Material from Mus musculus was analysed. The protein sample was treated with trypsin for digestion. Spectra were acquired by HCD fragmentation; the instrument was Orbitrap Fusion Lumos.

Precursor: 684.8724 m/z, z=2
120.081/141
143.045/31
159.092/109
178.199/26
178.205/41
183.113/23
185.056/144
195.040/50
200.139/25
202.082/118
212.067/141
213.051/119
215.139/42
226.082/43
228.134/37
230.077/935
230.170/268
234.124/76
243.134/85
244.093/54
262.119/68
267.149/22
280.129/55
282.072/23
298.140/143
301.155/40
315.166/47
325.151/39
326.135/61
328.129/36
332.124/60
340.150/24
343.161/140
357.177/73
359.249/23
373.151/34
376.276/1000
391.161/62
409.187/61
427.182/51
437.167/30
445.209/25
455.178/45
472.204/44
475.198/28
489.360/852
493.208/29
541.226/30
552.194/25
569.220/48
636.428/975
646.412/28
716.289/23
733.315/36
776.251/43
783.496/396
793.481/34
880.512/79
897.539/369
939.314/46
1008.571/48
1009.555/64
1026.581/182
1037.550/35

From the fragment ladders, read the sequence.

Precursor: m/z 684.8724; charge: 2+; neutral mass: 1367.730 Da.

y series, C-terminal residue first, counted from water plus a proton (19.018):
y1 376.276: +357.258 = K(+229.16)
y2 489.360: +113.084 = L/I
y3 636.428: +147.068 = F
y4 783.496: +147.068 = F
y5 897.539: +114.043 = N
y6 1026.581: +129.042 = E
From the last y ion to the intact peptide (MH+): 342.16 = an open gap

b series, read from the N-terminus, beginning at a proton (1.007):
b2 230.077: +229.070 = a mass that would fit D + N
b3 343.161: +113.084 = L/I
b4 472.204: +129.043 = E
b6 733.315: +261.111 = a mass that would fit F + N
Taking water and the last b ion from MH+ leaves 617.41 = an open gap

So far the sequence reads [gap 229.070]LENFFLK(+229.16), with masses in place of the unread parts. Mass does not tell L from I, so L stands for either.

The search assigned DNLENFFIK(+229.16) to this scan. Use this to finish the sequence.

229.070: DN, 229.070 by calculation
Whole peptide: calculated 1367.729 Da, measured 1367.730.

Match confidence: 0.99
Fragment assignments:
imm F 120.08
NL-CO internal 200.14
a2 202.08
b2-H2O 212.07
b2-NH3 213.05
LE-CO internal 215.14
EN-H2O internal 226.08
NL internal 228.13
b2 230.08
whole tag 230.17
NF-CO internal 234.12
LE internal 243.13
EN internal 244.09
NF internal 262.12
a3 315.17
b3-H2O 325.15
b3-NH3 326.14
b3 343.16
NLE internal 357.18
y1-NH3 359.25
ENF-H2O internal 373.15
y1 376.28
ENF internal 391.16
NFF internal 409.19
b4-NH3 455.18
b4 472.20
y2 489.36
b5-NH3 569.22
y3 636.43
b6-NH3 716.29
b6 733.32
y4 783.50
y5-NH3 880.51
y5 897.54
y6-H2O 1008.57
y6-NH3 1009.56
y6 1026.58